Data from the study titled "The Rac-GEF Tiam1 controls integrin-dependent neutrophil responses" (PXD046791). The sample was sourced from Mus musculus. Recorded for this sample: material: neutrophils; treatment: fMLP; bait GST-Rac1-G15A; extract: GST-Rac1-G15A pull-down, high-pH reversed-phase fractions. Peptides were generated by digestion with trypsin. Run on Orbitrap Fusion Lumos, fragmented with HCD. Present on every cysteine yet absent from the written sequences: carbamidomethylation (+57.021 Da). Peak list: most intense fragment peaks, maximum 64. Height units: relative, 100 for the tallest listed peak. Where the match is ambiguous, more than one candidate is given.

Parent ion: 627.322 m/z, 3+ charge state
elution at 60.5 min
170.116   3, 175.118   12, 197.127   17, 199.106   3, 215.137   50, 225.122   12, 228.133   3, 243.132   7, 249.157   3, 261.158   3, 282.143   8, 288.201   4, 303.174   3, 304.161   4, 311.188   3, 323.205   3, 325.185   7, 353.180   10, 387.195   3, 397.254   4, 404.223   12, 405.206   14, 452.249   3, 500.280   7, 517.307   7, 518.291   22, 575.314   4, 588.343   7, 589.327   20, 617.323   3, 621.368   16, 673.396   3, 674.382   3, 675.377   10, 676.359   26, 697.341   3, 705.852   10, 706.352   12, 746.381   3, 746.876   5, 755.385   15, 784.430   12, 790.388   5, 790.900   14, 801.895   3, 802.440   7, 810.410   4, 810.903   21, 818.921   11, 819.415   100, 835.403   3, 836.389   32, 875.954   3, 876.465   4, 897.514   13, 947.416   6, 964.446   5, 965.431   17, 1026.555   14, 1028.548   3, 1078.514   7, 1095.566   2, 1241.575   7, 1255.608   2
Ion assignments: none made
Assignment: not identified
Neutral mass: 1878.944 Da